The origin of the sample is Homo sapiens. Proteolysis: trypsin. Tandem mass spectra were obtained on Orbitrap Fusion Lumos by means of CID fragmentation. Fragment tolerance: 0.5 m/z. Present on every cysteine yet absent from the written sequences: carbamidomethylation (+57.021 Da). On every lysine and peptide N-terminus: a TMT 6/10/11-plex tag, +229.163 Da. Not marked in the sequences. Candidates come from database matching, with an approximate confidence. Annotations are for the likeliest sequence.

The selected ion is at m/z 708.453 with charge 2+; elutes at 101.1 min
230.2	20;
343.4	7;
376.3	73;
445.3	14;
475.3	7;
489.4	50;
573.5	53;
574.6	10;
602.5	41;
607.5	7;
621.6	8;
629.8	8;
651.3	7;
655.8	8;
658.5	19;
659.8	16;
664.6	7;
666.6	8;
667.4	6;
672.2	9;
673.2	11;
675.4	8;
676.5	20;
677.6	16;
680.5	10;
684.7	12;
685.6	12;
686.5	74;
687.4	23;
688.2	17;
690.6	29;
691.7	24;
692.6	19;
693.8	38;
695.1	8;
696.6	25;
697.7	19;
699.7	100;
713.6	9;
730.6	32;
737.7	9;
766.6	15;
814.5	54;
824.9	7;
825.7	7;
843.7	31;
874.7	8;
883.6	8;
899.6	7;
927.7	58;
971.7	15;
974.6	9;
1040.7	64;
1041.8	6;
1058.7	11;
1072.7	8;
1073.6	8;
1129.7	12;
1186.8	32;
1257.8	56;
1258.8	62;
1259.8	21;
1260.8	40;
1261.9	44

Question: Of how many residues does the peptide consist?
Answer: Length: 9 residues.

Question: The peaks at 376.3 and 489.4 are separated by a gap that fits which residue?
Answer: The observed gap, 113.1, agrees with the residue mass of leucine or isoleucine (L/I), 113.1.

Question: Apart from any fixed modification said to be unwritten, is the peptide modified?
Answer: None to report.

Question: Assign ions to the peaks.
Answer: y1+ (376.3), y2+ (489.4), y3+ (602.5), y4+ (730.6), y5+ (843.7), y6+ (971.7), y7+ (1072.7), y8+ (1129.7), b3+ (445.3), b4+ (573.5), b5+ (686.5), b6+ (814.5), b7+ (927.7), b8+ (1040.7), y4-NH3+ (713.6), a5+ (658.5), a7+ (899.6), prec-H2O++ (699.7), b4+ iso1 (574.6), b5+ iso1 (687.4), b8+ iso1 (1041.8)

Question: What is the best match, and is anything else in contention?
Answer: GGTQLQLLK, probability 99%

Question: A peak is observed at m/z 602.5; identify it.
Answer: The annotation at m/z 602.5 is y3+, which stands for the last 3 residues (LLK), charge 1+.